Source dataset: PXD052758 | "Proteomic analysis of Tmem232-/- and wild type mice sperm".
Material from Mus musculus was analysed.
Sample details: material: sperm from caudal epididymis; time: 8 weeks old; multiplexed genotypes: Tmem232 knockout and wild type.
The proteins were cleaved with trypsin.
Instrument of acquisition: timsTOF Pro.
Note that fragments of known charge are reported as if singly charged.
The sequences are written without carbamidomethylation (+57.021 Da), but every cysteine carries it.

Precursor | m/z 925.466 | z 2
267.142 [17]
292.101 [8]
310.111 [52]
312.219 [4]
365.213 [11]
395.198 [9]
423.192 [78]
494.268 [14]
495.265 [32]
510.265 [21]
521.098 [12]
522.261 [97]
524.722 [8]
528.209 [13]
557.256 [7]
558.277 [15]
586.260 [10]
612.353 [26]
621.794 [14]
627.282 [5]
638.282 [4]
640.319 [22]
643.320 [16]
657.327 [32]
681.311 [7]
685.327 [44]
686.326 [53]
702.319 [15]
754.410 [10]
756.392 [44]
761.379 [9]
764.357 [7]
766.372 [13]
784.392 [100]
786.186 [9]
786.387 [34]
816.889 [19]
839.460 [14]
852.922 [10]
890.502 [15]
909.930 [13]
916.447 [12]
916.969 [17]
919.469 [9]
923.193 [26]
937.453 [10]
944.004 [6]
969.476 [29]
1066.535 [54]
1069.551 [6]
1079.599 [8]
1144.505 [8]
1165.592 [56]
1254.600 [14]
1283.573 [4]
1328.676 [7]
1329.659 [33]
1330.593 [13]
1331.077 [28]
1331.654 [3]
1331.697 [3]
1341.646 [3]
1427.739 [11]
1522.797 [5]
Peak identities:
267.142,y2-NH3
292.101,b3-H2O
310.111,b3
395.198,a4
423.192,b4
494.268,a5
510.265,y4
522.261,b5
657.327,a6
685.327,b6
766.372,b7-H2O
784.392,b7
916.447,precursor-H2O 2+
916.969,precursor-NH3 2+
969.476,y8
1066.535,y9
1165.592,y10
1328.676,y11
1427.739,y12
1522.797,y13-H2O
Suggested sequence: GDHLVYVPSQMLEPHK (fairly high)
Mods: none
Monoisotopic mass: 1848.9193 Da
Intensity explained: 52%
Bonds covered: 7 of 15
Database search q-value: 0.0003
Source protein: Collagen alpha-5(VI) chain (Col6a5, A6H584)
Residues the ladder does not order: G1-H3, S9-L12, E13-K16